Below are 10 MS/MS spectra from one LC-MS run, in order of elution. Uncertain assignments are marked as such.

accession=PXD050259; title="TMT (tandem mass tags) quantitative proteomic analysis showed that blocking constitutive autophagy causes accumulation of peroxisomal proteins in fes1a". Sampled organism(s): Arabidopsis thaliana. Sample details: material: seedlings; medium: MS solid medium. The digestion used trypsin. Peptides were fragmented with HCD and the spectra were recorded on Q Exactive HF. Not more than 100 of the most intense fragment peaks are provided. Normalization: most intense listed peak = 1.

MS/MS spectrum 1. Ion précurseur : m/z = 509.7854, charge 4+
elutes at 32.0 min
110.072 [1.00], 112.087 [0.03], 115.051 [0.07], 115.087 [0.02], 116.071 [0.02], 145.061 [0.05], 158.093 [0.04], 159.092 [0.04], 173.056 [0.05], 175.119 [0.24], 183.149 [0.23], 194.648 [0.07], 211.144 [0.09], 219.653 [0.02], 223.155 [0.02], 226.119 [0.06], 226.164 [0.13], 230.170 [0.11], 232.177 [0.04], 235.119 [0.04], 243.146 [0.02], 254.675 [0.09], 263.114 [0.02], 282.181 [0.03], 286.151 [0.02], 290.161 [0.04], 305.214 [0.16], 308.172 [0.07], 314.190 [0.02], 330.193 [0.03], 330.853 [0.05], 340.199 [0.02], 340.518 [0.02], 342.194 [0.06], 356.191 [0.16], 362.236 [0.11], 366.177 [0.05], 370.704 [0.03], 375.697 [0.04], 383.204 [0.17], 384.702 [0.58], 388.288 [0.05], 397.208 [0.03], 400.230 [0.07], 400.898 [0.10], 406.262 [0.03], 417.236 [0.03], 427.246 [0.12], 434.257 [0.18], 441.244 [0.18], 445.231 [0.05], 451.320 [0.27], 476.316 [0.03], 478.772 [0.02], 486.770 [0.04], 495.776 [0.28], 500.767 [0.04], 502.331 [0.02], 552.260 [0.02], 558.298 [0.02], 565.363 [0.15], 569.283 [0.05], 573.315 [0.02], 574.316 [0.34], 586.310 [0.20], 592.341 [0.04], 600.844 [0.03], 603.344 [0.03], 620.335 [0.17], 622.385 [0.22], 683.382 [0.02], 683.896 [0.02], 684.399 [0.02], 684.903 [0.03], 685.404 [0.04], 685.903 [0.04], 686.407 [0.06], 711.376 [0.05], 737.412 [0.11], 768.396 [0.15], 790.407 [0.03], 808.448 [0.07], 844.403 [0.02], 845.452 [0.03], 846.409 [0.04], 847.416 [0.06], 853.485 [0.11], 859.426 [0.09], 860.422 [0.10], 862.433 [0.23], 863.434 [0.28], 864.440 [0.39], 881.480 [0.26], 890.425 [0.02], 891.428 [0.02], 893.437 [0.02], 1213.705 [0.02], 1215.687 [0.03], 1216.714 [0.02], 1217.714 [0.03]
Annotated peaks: 451.320 = y1; 226.164 = y1++; 254.675 = y2++; 565.363 = y3; 622.385 = y4; 737.412 = y5; 808.448 = y6; 362.236 = b1; 574.316 = b3; 711.376 = b4; 356.191 = b4++; 768.396 = b5; 384.702 = b5++; 881.480 = b6; 441.244 = b6++; 558.298 = b8++; 375.697 = b5-H2O++; 500.767 = b7-H2O++; 683.382 = a4; 853.485 = a6; 115.051 = int. GG; 145.061 = int. N[Deamidated]G-CO; 173.056 = int. N[Deamidated]G; 183.149 = int. PL-CO; 211.144 = int. PL; 235.119 = int. HP; 282.181 = int. PLA; 308.172 = int. HGI; 397.208 = int. PLAN[Deamidated]; 445.231 = int. HGIH; 110.072 = imm(H); 305.214 = tag ion
Best match: [TMTpro]-GPDHGIHPLAN[Deamidated]GGGK[TMTpro]
How sure: 90%
PTMs: a TMTpro tag on the N-terminus, deamidation on N11 and a TMTpro tag on K15; Chemical formula: C77[13C]14H144N22[15N]4O26; Theoretical neutral mass: 2035.1096 Da; From protein: Oil body-associated protein 1A (OBAP1A, Q9ZVY7); Organism: Arabidopsis thaliana

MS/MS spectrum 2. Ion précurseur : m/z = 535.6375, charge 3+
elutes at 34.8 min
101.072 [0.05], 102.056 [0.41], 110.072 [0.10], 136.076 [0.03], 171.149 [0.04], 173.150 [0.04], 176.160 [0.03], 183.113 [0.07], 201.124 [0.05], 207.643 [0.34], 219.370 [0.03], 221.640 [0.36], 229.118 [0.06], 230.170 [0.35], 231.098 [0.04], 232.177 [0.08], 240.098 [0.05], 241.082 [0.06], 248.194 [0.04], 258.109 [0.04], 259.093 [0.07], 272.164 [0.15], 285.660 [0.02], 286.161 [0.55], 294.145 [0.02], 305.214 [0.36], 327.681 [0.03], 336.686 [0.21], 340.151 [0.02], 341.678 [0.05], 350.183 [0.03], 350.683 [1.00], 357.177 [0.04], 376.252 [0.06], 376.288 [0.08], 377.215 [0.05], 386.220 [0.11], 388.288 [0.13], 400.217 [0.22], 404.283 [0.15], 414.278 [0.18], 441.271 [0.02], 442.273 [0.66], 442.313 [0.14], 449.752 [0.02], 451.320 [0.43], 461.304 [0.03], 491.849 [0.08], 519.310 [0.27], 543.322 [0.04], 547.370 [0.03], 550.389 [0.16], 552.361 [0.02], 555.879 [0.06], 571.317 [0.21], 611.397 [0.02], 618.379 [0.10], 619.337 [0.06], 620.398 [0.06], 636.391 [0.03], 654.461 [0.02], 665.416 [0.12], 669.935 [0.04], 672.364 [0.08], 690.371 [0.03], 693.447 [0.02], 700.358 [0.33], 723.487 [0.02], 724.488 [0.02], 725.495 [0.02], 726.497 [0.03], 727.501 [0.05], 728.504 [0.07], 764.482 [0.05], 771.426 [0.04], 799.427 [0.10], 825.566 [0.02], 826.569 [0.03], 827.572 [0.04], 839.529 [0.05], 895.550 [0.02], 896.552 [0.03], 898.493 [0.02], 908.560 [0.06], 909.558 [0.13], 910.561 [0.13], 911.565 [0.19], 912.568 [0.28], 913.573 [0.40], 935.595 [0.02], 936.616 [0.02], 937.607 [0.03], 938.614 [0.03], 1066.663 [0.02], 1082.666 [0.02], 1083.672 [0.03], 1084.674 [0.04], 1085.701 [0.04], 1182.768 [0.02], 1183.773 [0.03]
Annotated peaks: 451.320 = y1; 376.252 = b1; 619.337 = b3; 690.371 = b4; 672.364 = b4-H2O; 101.072 = imm(Q); 136.076 = imm(Y); 305.214 = tag ion
Best match: [TMTpro]-AQDAAQYTK[TMTpro] via the M+1 peak
How sure: 40%

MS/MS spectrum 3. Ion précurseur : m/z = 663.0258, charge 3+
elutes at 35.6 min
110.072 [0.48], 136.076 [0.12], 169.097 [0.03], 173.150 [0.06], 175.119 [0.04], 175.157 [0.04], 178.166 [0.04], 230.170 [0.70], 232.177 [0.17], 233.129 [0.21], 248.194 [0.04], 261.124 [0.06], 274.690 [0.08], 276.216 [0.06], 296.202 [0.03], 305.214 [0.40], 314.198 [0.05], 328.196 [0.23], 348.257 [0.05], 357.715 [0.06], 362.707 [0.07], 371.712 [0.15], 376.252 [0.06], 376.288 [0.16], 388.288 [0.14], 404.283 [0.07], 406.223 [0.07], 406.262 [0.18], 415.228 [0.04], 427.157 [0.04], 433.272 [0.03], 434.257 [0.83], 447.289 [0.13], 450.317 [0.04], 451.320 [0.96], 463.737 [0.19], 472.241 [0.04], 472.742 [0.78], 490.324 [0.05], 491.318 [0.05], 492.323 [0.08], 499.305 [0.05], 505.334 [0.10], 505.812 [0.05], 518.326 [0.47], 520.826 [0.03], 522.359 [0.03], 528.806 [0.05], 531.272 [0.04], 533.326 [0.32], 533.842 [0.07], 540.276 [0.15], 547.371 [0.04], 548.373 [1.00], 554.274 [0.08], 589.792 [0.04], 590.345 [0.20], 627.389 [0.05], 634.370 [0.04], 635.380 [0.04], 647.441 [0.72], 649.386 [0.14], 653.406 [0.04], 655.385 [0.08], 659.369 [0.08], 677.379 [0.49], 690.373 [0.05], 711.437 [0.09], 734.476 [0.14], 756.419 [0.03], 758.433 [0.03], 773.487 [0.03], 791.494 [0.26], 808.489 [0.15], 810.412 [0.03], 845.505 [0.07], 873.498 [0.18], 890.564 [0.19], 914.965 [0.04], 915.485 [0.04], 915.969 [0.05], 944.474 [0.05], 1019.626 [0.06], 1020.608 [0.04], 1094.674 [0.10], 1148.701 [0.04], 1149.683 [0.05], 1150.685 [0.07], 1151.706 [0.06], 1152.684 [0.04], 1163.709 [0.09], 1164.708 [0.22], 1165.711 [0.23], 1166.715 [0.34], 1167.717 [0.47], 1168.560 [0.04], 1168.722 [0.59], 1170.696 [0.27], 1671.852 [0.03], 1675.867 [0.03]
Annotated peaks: 451.320 = y1; 548.373 = y2; 274.690 = y2++; 711.437 = y3; 808.489 = y4; 376.252 = b1; 447.289 = b2; 518.326 = b3; 655.385 = b4; 328.196 = b4++; 371.712 = b5++; 415.228 = b6++; 944.474 = b7; 472.742 = b7++; 554.274 = b8++; 589.792 = b9++; 362.707 = b5-H2O++; 406.223 = b6-H2O++; 463.737 = b7-H2O++; 348.257 = a1; 627.389 = a4; 427.157 = int. HSSD; 110.072 = imm(H); 136.076 = imm(Y); 305.214 = tag ion
Best match: [TMTpro]-AAAHSSDYAPYPK[TMTpro] via the M+1 peak
How sure: 99%
PTMs: a TMTpro tag on the N-terminus and a TMTpro tag on K13; Chemical formula: C78[13C]14H138N18[15N]4O26; Theoretical neutral mass: 1985.0504 Da; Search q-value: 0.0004

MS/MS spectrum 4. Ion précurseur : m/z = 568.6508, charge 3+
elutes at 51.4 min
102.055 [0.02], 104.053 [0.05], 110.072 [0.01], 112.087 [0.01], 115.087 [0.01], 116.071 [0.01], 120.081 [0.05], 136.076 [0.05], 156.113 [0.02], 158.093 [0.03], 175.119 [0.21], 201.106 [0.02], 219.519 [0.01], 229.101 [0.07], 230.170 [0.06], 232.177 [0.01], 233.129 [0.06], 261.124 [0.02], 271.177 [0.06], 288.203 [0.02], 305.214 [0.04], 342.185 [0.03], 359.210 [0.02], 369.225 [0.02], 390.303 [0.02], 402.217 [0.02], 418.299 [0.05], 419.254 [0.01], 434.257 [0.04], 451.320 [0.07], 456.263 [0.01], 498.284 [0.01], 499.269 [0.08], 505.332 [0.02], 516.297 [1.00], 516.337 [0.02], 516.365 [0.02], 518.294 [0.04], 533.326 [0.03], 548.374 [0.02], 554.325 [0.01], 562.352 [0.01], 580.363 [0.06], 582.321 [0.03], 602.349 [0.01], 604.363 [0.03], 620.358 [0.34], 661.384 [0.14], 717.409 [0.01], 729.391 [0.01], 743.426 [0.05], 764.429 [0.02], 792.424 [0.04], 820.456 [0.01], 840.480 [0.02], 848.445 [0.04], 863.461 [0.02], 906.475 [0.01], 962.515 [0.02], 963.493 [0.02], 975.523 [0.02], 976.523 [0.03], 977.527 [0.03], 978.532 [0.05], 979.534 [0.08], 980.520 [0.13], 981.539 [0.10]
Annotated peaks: 451.320 = y1; 580.363 = y2; 743.426 = y3; 840.480 = y4; 456.263 = y5++; 434.257 = b1; 533.326 = b2; 604.363 = b3; 661.384 = b4; 792.424 = b5; 863.461 = b6; 562.352 = y2-H2O; 505.332 = a2; 764.429 = a5; 102.055 = imm(E); 104.053 = imm(M); 136.076 = imm(Y); 305.214 = tag ion
Best match: [TMTpro]-EVAGMAPYEK[TMTpro] via the M+1 peak
How sure: 99%
PTMs: a TMTpro tag on the N-terminus and a TMTpro tag on K10; Chemical formula: C64[13C]14H125N13[15N]4O22S; Theoretical neutral mass: 1701.9257 Da; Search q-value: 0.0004

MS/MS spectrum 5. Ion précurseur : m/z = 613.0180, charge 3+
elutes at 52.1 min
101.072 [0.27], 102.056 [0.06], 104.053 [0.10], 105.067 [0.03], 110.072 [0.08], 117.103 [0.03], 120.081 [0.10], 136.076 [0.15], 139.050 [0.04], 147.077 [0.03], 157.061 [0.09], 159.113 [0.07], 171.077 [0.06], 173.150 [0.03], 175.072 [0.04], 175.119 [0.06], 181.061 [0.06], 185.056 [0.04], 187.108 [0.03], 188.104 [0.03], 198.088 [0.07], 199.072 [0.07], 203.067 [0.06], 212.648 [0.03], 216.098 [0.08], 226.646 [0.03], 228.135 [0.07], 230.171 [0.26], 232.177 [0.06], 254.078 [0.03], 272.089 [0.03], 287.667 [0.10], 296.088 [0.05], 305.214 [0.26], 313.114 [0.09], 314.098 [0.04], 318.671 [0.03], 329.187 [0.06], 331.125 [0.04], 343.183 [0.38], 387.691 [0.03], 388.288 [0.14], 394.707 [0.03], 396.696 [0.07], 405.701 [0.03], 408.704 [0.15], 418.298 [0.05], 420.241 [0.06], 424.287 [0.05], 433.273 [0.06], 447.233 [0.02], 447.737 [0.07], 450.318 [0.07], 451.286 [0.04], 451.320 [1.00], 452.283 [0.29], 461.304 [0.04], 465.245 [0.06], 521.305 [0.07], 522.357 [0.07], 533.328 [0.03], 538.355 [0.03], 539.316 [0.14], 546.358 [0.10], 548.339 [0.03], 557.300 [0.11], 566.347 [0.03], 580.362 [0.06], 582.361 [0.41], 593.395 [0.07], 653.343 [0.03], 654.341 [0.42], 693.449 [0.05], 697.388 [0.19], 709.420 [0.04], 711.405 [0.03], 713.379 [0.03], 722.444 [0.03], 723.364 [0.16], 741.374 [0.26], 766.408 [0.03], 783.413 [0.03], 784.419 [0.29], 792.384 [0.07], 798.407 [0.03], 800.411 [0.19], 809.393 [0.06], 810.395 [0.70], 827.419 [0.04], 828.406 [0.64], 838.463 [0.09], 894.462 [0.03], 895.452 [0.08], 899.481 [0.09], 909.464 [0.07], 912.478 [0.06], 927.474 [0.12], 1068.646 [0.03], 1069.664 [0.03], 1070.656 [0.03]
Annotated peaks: 451.320 = y1; 522.357 = y2; 593.395 = y3; 722.444 = y4; 420.241 = b1; 557.300 = b2; 343.183 = b3++; 408.704 = b4++; 465.245 = b5++; 101.072 = imm(Q); 102.056 = imm(E); 104.053 = imm(M); 110.072 = imm(H); 305.214 = tag ion
Best match: [TMTpro]-DHQMLALEAAK[TMTpro] via the M+2 peak
How sure: 99%
PTMs: a TMTpro tag on the N-terminus and a TMTpro tag on K11; Chemical formula: C68[13C]14H137N17[15N]4O23S; Theoretical neutral mass: 1834.0268 Da; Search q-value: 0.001

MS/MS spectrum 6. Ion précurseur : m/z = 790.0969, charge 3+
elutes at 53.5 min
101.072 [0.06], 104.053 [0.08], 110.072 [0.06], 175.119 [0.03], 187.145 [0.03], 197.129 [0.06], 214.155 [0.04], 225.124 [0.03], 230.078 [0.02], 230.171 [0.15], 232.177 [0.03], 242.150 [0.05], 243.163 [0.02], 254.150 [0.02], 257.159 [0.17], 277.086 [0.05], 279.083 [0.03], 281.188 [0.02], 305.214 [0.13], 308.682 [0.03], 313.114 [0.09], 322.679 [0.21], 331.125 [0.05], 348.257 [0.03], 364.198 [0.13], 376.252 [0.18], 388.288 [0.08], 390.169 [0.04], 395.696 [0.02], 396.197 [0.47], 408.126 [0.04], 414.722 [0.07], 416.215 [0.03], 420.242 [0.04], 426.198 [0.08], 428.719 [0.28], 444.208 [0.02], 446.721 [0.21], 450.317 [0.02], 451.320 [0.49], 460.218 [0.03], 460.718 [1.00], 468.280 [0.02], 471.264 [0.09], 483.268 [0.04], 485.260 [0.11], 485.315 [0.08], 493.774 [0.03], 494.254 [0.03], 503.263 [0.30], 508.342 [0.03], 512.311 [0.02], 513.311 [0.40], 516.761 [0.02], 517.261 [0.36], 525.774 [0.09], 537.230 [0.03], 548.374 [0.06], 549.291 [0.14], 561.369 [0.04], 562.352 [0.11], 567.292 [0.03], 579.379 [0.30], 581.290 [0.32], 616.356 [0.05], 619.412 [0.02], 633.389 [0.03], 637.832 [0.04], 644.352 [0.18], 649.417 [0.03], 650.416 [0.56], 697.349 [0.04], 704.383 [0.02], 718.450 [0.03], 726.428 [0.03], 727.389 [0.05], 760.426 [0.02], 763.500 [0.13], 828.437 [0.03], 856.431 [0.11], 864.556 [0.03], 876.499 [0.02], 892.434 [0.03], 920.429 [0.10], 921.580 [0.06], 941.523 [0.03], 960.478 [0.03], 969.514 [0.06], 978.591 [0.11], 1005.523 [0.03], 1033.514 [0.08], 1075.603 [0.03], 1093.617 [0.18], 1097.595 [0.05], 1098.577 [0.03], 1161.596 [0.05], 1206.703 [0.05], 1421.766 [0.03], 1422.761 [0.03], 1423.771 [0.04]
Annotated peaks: 451.320 = y1; 579.379 = y2; 650.416 = y3; 763.500 = y4; 864.556 = y5; 978.591 = y7; 1093.617 = y8; 1206.703 = y9; 376.252 = b1; 513.311 = b2; 257.159 = b2++; 644.352 = b3; 322.679 = b3++; 396.197 = b4++; 920.429 = b5; 460.718 = b5++; 1033.514 = b6; 517.261 = b6++; 581.290 = b7++; 637.832 = b8++; 561.369 = y2-H2O; 562.352 = y2-NH3; 633.389 = y3-NH3; 1075.603 = y8-H2O; 727.389 = b4-CH4SO; 856.431 = b5-CH4SO; 969.514 = b6-CH4SO; 348.257 = a1; 485.315 = a2; 616.356 = a3; 892.434 = a5; 1005.523 = a6; 214.155 = int. IQ-CO; 230.078 = int. N[Deamidated]GG; 242.150 = int. IQ; 277.086 = int. M[Oxidation]E; 279.083 = int. MM[Oxidation]; 331.125 = int. N[Deamidated]GGT; 390.169 = int. M[Oxidation]EI; 408.126 = int. MM[Oxidation]E; 101.072 = imm(Q); 104.053 = imm(M); 110.072 = imm(H); 305.214 = tag ion
Best match: [TMTpro]-AHMM[Oxidation]EIQIN[Deamidated]GGTIAQK[TMTpro] via the M+1 peak
How sure: 90%
PTMs: a TMTpro tag on the N-terminus, oxidation on M4, deamidation on N9 and a TMTpro tag on K16; Chemical formula: C89[13C]14H173N23[15N]4O31S2; Theoretical neutral mass: 2366.2583 Da

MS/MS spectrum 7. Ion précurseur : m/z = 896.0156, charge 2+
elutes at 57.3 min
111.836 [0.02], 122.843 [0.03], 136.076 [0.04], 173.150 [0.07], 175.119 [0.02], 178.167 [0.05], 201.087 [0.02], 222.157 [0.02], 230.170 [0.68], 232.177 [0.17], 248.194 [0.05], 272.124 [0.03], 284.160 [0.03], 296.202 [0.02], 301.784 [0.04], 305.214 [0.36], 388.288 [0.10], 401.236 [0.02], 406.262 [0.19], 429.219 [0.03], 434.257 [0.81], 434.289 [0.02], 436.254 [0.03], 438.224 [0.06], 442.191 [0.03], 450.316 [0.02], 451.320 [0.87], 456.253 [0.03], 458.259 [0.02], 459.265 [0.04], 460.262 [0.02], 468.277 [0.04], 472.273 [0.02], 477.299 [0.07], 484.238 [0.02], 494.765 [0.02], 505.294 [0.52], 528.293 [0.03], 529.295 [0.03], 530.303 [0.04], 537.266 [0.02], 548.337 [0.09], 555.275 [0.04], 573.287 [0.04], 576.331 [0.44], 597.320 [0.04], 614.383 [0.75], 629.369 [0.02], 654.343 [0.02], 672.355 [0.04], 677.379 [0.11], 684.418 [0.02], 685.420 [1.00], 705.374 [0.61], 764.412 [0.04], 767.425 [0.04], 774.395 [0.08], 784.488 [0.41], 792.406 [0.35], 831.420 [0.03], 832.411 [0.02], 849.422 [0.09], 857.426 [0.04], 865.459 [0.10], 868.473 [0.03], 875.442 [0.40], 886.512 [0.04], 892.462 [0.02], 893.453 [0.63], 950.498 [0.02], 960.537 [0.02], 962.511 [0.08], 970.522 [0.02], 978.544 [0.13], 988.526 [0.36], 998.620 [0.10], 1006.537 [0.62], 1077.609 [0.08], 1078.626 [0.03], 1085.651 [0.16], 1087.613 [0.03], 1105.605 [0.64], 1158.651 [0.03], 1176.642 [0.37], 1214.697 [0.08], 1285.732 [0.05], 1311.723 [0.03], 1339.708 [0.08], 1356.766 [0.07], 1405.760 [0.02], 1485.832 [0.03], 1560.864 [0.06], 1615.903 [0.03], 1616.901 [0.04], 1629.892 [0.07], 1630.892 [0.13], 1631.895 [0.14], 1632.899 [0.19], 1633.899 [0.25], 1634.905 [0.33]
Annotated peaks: 451.320 = y1; 614.383 = y2; 685.420 = y3; 784.488 = y4; 998.620 = y6; 1085.651 = y7; 1214.697 = y8; 1285.732 = y9; 1356.766 = y10; 434.257 = b1; 505.294 = b2; 576.331 = b3; 705.374 = b4; 792.406 = b5; 893.453 = b6; 1006.537 = b7; 1105.605 = b8; 1176.642 = b9; 1339.708 = b10; 434.289 = y1-NH3; 774.395 = b5-H2O; 875.442 = b6-H2O; 988.526 = b7-H2O; 406.262 = a1; 477.299 = a2; 548.337 = a3; 677.379 = a4; 764.412 = a5; 865.459 = a6; 978.544 = a7; 1077.609 = a8; 886.512 = precursor-H2O++; 201.087 = int. AE; 272.124 = int. AAE; 401.236 = int. STLV; 136.076 = imm(Y); 305.214 = tag ion
Best match: [TMTpro]-EAAESTLVAYK[TMTpro] via the M+1 peak
How sure: 99%
PTMs: a TMTpro tag on the N-terminus and a TMTpro tag on K11; Chemical formula: C68[13C]14H134N14[15N]4O25; Theoretical neutral mass: 1789.0119 Da; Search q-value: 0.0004

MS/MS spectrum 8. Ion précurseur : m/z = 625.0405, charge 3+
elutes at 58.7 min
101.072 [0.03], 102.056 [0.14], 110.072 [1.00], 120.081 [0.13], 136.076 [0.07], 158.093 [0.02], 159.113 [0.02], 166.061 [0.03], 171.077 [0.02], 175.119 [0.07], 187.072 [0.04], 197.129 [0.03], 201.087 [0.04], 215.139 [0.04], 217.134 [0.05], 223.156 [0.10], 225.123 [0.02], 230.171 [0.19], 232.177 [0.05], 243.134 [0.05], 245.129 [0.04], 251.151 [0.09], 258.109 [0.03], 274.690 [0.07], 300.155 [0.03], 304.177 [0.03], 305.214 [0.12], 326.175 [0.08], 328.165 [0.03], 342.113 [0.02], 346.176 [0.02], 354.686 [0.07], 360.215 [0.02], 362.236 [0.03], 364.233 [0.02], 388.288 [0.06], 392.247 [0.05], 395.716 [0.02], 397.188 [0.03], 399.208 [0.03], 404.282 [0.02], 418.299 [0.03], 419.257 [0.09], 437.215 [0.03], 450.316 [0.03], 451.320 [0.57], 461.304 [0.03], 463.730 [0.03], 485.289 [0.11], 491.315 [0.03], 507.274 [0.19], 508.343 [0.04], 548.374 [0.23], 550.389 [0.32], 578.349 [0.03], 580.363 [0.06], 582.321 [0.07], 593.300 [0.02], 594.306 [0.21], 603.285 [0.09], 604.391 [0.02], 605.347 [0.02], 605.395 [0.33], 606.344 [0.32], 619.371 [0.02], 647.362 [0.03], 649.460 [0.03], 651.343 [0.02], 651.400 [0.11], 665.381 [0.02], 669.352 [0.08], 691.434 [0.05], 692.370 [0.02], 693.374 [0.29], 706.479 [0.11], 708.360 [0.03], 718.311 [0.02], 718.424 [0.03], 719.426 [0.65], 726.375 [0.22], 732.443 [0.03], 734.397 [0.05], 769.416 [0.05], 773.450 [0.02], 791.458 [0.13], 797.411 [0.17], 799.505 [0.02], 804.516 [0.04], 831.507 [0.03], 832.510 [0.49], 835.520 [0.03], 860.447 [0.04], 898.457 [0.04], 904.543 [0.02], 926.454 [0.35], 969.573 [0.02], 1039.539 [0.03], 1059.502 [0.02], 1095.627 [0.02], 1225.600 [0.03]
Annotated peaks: 451.320 = y1; 548.374 = y2; 274.690 = y2++; 605.395 = y3; 791.458 = y5; 904.543 = y6; 392.247 = b1; 507.274 = b2; 606.344 = b3; 719.426 = b4; 832.510 = b5; 969.573 = b6; 485.289 = b6++; 578.349 = a3; 691.434 = a4; 804.516 = a5; 619.371 = precursor-NH3+++; 187.072 = int. AN[Deamidated]; 223.156 = int. IH-CO; 251.151 = int. IH; 300.155 = int. IAN[Deamidated]; 364.233 = int. LIH; 437.215 = int. HIAN[Deamidated]; 110.072 = imm(H); 305.214 = tag ion
Best match: [TMTpro]-SDVLIHIAN[Deamidated]GPK[TMTpro]
How sure: 90%
PTMs: a TMTpro tag on the N-terminus, deamidation on N9 and a TMTpro tag on K12; Chemical formula: C72[13C]14H143N17[15N]4O24; Theoretical neutral mass: 1872.0966 Da; From protein: Chaperone protein ClpB1 (CLPB1, P42730); Organism: Arabidopsis thaliana

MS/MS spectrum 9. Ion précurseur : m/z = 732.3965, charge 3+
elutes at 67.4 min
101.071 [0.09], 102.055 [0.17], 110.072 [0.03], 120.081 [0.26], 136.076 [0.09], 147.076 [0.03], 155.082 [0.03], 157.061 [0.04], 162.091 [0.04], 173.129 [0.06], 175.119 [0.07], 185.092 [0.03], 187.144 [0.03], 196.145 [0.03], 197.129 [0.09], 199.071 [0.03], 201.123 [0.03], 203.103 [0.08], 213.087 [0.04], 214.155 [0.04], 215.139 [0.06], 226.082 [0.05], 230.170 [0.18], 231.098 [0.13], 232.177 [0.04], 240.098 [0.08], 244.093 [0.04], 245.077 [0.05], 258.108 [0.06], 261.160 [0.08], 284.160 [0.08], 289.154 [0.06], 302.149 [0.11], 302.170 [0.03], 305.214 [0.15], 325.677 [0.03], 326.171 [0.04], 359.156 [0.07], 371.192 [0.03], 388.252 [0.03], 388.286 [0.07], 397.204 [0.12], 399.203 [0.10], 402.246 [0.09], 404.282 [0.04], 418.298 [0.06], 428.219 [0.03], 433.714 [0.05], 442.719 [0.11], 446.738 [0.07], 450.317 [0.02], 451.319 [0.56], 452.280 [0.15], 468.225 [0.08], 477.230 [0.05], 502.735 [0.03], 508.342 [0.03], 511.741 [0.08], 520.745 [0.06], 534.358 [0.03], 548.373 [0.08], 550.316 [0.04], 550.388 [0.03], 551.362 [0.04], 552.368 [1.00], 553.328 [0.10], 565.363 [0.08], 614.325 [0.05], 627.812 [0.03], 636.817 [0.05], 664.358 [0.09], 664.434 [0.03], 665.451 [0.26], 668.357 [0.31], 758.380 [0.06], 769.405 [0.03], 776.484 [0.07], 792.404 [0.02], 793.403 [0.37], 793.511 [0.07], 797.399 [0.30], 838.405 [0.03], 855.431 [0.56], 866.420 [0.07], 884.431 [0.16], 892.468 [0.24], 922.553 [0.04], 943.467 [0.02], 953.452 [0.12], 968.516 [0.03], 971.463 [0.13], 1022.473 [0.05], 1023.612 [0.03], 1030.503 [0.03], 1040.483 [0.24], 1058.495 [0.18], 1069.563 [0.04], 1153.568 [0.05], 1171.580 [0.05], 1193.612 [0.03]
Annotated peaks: 451.319 = y1; 552.368 = y2; 665.451 = y3; 793.511 = y4; 922.553 = y5; 452.280 = b1; 553.328 = b2; 668.357 = b3; 797.399 = b4; 884.431 = b5; 971.463 = b6; 1058.495 = b7; 1171.580 = b8; 534.358 = y2-H2O; 776.484 = y4-NH3; 388.252 = y4-H2O++; 866.420 = b5-H2O; 953.452 = b6-H2O; 1040.483 = b7-H2O; 1153.568 = b8-H2O; 769.405 = a4; 943.467 = a6; 1030.503 = a7; 173.129 = int. SL-CO; 187.144 = int. LT-CO; 197.129 = int. LT-H2O; 201.123 = int. SL; 203.103 = int. TE-CO; 213.087 = int. TE-H2O; 215.139 = int. LT; 231.098 = int. TE; 240.098 = int. EQ-H2O; 245.077 = int. DE; 258.108 = int. EQ; 284.160 = int. SLT-H2O; 302.170 = int. SLT; 359.156 = int. TEQ; 371.192 = int. EQI; 101.071 = imm(Q); 102.055 = imm(E); 120.081 = imm(F); 305.214 = tag ion
Best match: [TMTpro]-FTDESSSLTEQITK[TMTpro] via the M+1 peak
How sure: 99%
PTMs: a TMTpro tag on the N-terminus and a TMTpro tag on K14; Chemical formula: C83[13C]14H158N18[15N]4O34; Theoretical neutral mass: 2193.1662 Da; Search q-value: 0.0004

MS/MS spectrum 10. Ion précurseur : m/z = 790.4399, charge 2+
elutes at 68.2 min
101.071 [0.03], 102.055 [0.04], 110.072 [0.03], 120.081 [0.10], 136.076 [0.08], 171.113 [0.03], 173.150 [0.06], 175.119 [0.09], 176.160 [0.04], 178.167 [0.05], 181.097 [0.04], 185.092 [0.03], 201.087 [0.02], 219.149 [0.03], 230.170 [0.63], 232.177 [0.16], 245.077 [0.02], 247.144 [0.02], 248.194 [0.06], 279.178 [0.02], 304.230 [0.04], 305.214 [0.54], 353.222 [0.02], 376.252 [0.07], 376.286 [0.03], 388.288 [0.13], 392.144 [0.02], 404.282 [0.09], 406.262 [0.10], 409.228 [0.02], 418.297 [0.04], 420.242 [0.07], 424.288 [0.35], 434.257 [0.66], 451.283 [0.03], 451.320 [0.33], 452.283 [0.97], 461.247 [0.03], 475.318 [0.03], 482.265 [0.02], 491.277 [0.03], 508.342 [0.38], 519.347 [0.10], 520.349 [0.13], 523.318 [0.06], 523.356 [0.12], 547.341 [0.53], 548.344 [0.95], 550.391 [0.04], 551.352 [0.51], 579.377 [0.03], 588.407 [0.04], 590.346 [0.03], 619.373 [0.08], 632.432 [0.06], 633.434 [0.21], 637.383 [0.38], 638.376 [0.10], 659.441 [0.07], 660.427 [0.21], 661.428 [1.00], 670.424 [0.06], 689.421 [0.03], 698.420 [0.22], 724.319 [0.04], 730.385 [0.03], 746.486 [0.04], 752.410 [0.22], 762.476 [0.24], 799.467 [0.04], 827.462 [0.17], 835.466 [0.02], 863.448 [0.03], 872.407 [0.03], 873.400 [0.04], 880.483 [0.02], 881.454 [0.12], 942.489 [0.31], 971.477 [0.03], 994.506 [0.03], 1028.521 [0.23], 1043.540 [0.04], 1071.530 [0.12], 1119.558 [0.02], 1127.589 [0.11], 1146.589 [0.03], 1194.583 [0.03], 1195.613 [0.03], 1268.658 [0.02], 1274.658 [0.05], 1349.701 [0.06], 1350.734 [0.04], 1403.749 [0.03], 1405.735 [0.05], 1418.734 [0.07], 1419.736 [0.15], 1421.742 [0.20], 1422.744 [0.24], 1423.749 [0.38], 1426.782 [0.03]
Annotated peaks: 451.320 = y1; 508.342 = y2; 637.383 = y3; 752.410 = y4; 881.454 = y5; 1028.521 = y6; 1127.589 = y7; 452.283 = b1; 551.352 = b2; 698.420 = b3; 827.462 = b4; 942.489 = b5; 1071.530 = b6; 619.373 = y3-H2O; 863.448 = y5-H2O; 424.288 = a1; 523.356 = a2; 670.424 = a3; 799.467 = a4; 1043.540 = a6; 392.144 = int. FED; 102.055 = imm(E); 120.081 = imm(F); 305.214 = tag ion
Best match: [TMTpro]-FVFEDEGK[TMTpro] via the M+1 peak
How sure: 99%
PTMs: a TMTpro tag on the N-terminus and a TMTpro tag on K8; Chemical formula: C61[13C]14H113N11[15N]4O21; Theoretical neutral mass: 1577.8587 Da; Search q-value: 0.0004